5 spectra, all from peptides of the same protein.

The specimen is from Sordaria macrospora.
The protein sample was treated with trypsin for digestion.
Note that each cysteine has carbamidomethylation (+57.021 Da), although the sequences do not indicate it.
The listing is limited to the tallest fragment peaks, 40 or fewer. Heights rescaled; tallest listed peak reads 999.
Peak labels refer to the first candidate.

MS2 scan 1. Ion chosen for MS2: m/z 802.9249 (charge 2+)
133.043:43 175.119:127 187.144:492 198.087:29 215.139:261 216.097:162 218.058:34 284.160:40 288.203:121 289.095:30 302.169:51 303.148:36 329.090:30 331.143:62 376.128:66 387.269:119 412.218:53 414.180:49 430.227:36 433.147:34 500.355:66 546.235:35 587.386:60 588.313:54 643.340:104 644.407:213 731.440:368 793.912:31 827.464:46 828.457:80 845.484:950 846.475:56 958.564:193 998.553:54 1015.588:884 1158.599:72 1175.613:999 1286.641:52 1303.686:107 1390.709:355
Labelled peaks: 175.119 y1 +R | 288.203 y2 +L | 387.269 y3 +V | 500.355 y4 +I | 587.386 y5 +S | 644.407 y6 +G | 731.440 y7 +S | 845.484 y8 +N | 958.564 y9 +I | 1015.588 y10 +G | 1175.613 y11 +C | 588.313 y11(2+) | 1303.686 y12 +Q | 1390.709 y13 +S | 215.139 b2 +TL | 302.169 b3 +S | 430.227 b4 +Q | 827.464 y8-18 | 828.457 y8-17 | 998.553 y10-17 | 1158.599 y11-17 | 1286.641 y12-17 | 643.340 y12-18(2+) | 284.160 b3-18 | 412.218 b4-18 | 187.144 a2 | 793.912 precursor-18(2+) | 198.087 internal SQ-18 | 216.097 internal SQ | 218.058 internal CG | 289.095 internal QC | 331.143 internal CGI | 376.128 internal SQC | 433.147 internal SQCG | 133.043 immonium C(cam)
Candidate: TLSQCGINSGSIVLR
Confidence: 0.99

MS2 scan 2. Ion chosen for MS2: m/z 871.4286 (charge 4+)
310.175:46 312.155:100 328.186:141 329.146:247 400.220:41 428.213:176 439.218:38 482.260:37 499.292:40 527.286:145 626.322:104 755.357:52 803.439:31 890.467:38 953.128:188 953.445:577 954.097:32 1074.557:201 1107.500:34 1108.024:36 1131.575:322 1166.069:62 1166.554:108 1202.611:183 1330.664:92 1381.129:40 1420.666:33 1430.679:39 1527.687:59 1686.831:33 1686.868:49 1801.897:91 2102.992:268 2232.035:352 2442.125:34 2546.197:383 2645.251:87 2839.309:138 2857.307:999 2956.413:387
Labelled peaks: 803.439 y7 | 890.467 y8 +S | 1074.557 y10 +PS | 1131.575 y11 +G | 1202.611 y12 +A | 1330.664 y13 +Q | 1686.868 y16 +KEV | 1801.897 y17 +D | 2102.992 y20 +GED | 2232.035 y21 +E | 1166.069 y22(2+) +V | 2546.197 y24 +SQ | 2645.251 y25 +V | 2857.307 y27 +PD | 953.128 y27(3+) | 2956.413 y28 +V | 329.146 b3 +AQE | 428.213 b4 +V | 527.286 b5 +V | 1107.500 y21-18(2+) | 1108.024 y21-17(2+) | 2442.125 y23-17 | 2839.309 y27-18 | 1420.666 y27-17(2+) | 400.220 a4 | 310.175 internal EVV-18 | 312.155 internal VPD | 328.186 internal EVV
Candidate: AQEVVVPDVSQVEGEDDKEVQAGPSSSGQEVKR
Confidence: 0.99

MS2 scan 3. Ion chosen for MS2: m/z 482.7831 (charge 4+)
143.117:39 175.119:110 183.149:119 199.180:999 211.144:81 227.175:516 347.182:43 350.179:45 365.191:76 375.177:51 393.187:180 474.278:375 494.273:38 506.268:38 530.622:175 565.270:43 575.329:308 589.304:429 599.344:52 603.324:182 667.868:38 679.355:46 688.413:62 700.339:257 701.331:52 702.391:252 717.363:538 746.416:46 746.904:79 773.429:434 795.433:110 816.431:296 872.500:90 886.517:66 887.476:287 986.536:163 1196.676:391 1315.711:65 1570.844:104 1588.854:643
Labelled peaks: 175.119 y1 +R | 474.278 y4 +GNK | 589.304 y5 +D | 717.363 y6 +Q | 816.431 y7 +V | 887.476 y8 +A | 986.536 y9 +V | 1196.676 y11 +PI | 1588.854 y15 | 227.175 b2 +LI | 700.339 y6-17 | 350.179 y6-18(2+) | 1315.711 y12-18 | 1570.844 y15-18 | 199.180 a2 | 183.149 internal LP-28 | 211.144 internal LP | 393.187 internal PGTH | 603.324 internal PGTHPI
Candidate: LILPGTHPIVAVQDGNKR
Confidence: 0.99

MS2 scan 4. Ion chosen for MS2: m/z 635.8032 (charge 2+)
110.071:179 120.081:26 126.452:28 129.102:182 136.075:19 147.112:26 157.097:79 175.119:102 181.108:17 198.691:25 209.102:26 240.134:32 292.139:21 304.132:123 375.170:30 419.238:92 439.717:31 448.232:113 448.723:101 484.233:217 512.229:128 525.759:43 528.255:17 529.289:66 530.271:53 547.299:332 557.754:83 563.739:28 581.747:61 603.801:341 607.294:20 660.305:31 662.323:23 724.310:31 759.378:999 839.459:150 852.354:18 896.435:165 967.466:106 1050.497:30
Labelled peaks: 175.119 y1 +R | 419.238 y3 +PF | 547.299 y4 +Q | 662.323 y5 +D | 759.378 y6 +P | 896.435 y7 +H | 448.723 y7(2+) | 967.466 y8 +A | 484.233 y8(2+) | 557.754 y9(2+) +M[Oxidation] | 607.294 y10(2+) +V | 157.097 b2 +GV | 304.132 b3 +M[Oxidation] | 375.170 b4 +A | 512.229 b5 +H | 724.310 b7 +PD | 852.354 b8 +Q | 529.289 y4-18 | 530.271 y4-17 | 439.717 y7-18(2+) | 525.759 y9-64(2+) | 240.134 b3-64 | 448.232 b5-64 | 660.305 b7-64 | 129.102 a2 | 603.801 precursor-64(2+) | 181.108 internal AH-28 | 209.102 internal AH | 110.071 immonium H | 120.081 immonium F
Candidate: GVM[Oxidation]AHPDQPFR
Confidence: 0.99

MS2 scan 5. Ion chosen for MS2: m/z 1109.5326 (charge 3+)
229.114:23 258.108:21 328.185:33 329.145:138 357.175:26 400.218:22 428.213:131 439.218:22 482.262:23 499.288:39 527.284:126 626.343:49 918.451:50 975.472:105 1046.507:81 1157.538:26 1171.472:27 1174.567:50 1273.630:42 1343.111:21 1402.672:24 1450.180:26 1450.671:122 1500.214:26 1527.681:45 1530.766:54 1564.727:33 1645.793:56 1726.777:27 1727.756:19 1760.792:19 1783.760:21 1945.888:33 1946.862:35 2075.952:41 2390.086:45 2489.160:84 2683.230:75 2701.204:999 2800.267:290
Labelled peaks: 918.451 y9 | 975.472 y10 +G | 1046.507 y11 +A | 1174.567 y12 +Q | 1273.630 y13 +V | 1402.672 y14 +E | 1530.766 y15 +K | 1645.793 y16 +D | 1946.862 y19 +GED | 2075.952 y20 +E | 2390.086 y23 +SQV | 2489.160 y24 +V | 2701.204 y26 +PD | 2800.267 y27 +V | 1450.180 y28(2+) +V | 329.145 b3 +AQE | 428.213 b4 +V | 527.284 b5 +V | 626.343 b6 +V | 1157.538 y12-17 | 2683.230 y26-18 | 400.218 a4 | 499.288 a5 | 258.108 internal QE | 328.185 internal EVV | 357.175 internal QEV
Candidate: AQEVVVPDVSQVEGEDDKEVQAGPSSSGQEVK
Confidence: 0.99

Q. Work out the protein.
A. TUG ubiquitin-like domain-containing protein (SMACR_04581, A0A8S9A758).

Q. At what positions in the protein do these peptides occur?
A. TLSQCGINSGSIVLR (160-174), GVMAHPDQPFR (406-416), LILPGTHPIVAVQDGNKR (417-434), AQEVVVPDVSQVEGEDDKEVQAGPSSSGQEVK (473-504), AQEVVVPDVSQVEGEDDKEVQAGPSSSGQEVKR (473-505).

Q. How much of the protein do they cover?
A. 77 out of 530 residues (15%).